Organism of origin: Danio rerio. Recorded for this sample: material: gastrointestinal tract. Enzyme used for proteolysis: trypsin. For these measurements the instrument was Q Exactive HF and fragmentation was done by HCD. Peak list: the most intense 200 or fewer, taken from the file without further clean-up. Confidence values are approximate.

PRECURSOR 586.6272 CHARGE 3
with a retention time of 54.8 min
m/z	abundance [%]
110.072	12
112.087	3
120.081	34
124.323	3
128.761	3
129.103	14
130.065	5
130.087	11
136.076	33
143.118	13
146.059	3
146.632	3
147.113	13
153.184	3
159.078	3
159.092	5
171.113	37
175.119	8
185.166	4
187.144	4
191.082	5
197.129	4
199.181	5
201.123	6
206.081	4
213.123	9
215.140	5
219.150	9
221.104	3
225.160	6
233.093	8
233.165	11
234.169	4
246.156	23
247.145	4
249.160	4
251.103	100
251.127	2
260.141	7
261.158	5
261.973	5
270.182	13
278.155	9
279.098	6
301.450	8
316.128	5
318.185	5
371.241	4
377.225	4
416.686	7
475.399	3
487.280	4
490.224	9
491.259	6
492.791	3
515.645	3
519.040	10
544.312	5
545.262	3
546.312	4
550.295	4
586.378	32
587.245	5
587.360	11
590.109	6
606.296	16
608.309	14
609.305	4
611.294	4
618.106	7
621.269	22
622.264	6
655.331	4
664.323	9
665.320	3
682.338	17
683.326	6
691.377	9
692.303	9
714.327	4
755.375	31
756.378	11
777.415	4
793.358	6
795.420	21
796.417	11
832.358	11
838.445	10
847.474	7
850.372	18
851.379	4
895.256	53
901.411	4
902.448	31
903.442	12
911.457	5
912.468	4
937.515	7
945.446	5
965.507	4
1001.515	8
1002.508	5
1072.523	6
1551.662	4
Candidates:
- LMHQTALLGTAMEDAR | 0.99
Error: -0.1 ppm
Bond coverage: 10 of 15
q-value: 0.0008
Protein match: thioredoxin-disulfide reductase (NADPH) (txnrd3, A0A8M1PCD1)
Residues: 172-187
Protein's organism: Danio rerio
Neutral mass: 1756.860 Da
Explained peaks:
y1: 175.119
y2: 246.156
y4: 490.224
y5: 621.269
y6: 692.303
y7: 793.358
y8: 850.372
b5: 611.294
b6: 682.338
b7: 795.420
b9: 965.507
y8-H2O: 832.358
y8-H2O(2+): 416.686
y9-H2O: 945.446
b6-H2O: 664.323
b7-H2O: 777.415
imm(H): 110.072
imm(R-NH3): 112.087
b7 isotope: 796.417
y8 isotope: 851.379